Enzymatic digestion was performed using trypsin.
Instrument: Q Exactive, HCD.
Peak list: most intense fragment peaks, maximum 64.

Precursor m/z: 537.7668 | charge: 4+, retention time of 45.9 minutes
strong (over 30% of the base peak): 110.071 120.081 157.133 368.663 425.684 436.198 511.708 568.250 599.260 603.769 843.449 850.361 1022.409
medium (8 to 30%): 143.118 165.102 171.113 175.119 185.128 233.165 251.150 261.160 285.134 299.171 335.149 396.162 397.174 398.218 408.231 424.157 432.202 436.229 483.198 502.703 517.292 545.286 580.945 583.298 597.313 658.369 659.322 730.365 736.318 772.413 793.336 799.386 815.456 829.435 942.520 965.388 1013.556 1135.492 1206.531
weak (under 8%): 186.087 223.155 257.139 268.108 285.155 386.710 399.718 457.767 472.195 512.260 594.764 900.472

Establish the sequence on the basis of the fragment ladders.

A precursor at m/z 537.7668 with charge 4+ means a neutral mass of 2147.038 Da.

With water plus a proton (19.018) as the starting point, the y ladder from the C-terminus reads:
y1 175.119: +156.101 = R
y2 335.149: +160.030 = C(+57.02)
y3 436.198: +101.049 = T
y4 599.260: +163.062 = Y
y5 736.318: +137.058 = H
y6 793.336: +57.018 = G
y7 850.361: +57.025 = G
y8 965.388: +115.027 = D
y9 1022.409: +57.021 = G
y10 1135.492: +113.083 = L/I
y11 1206.531: +71.039 = A
Last y -> MH+ (whole peptide): 941.51 = a stretch that the mass alone does not identify

b series | from N-terminus | start H+ (1.007):
b2 261.160: +260.153 = a mass that would fit F + L/I
b3 408.231: +147.071 = F
b4 545.286: +137.055 = H
b5 658.369: +113.083 = L/I
b6 772.413: +114.044 = N
b7 843.449: +71.036 = A
b8 942.520: +99.071 = V
b9 1013.556: +71.036 = A

From these steps alone: <gap 260.153>FHLNAVALGDGGHYTC[+57.0215]R. L is written for L/I.

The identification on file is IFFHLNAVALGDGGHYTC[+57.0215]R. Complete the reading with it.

The gap of 260.153 is IF, calculated 260.152.
Calculated mass 2147.037 Da; observed 2147.038 Da.

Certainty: secure
Assigned peaks: imm(H) = 110.071, imm(F) = 120.081, internal AV-CO = 143.118, internal AL-CO = 157.133, internal AV = 171.113, y1 = 175.119, internal AL = 185.128, internal NA = 186.087, internal HL-CO = 223.155, a2 = 233.165, internal HL = 251.150, internal FH-CO = 257.139, b2 = 261.160, internal FH = 285.134, internal NAV = 285.155, internal LNA = 299.171, y2 = 335.149, y5++ = 368.663, b6++ = 386.710, y6++ = 397.174, internal FHL = 398.218, b3 = 408.231, y7++ = 425.684, internal FFH = 432.202, y3 = 436.198, internal HLNA = 436.229, y8++ = 483.198, y9-H2O++ = 502.703, y9++ = 511.708, internal FHLN = 512.260, a4 = 517.292, b4 = 545.286, y10++ = 568.250, y16+++ = 580.945, y11-H2O++ = 594.764, y4 = 599.260, y11++ = 603.769, b5 = 658.369, y5 = 736.318, b6 = 772.413, y6 = 793.336, a7 = 815.456, b7 = 843.449, y7 = 850.361, b8 = 942.520, y8 = 965.388, b9 = 1013.556, y9 = 1022.409, y10 = 1135.492, y11 = 1206.531